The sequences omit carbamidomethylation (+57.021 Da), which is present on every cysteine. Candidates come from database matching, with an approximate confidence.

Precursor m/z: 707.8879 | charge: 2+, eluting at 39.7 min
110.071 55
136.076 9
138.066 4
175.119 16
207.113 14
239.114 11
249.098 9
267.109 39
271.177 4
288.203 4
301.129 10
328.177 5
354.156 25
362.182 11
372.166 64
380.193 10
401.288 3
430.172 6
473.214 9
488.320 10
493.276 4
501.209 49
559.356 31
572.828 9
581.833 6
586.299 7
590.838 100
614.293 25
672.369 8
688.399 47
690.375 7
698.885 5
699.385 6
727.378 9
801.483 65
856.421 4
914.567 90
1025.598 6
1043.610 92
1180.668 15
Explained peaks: 175.119 is y1 +R | 288.203 is y2 +L | 401.288 is y3 +L | 488.320 is y4 +S | 559.356 is y5 +A | 688.399 is y6 +E | 801.483 is y7 +L | 914.567 is y8 +L | 1043.610 is y9 +E | 1180.668 is y10 +H | 590.838 is y10^2+ | 672.369 is y11^2+ +Y | 372.166 is b3 +AYH | 501.209 is b4 +E | 614.293 is b5 +L | 727.378 is b6 +L | 856.421 is b7 +E | 271.177 is y2-17 | 1025.598 is y9-18 | 581.833 is y10-18^2+ | 354.156 is b3-18 | 207.113 is a2 | 473.214 is a4 | 586.299 is a5 | 699.385 is a6 | 698.885 is parent-18^2+ | 239.114 is int(HE-28) | 249.098 is int(HE-18) | 267.109 is int(HE) | 301.129 is int(YH) | 362.182 is int(HEL-18) | 380.193 is int(HEL) | 430.172 is int(YHE) | 493.276 is int(HELL) | 110.071 is immonium H | 136.076 is immonium Y
Leading candidate: AYHELLEASLLR
Assignment confidence: 0.99
Modified residues: none
Molecular formula: C64H103N17O19
Error: -0.3 ppm
Explained intensity: 97%
Cleavages seen: 11 of 11

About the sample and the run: MS/MS fragmentation: HCD. Sample: chemically synthesised peptides.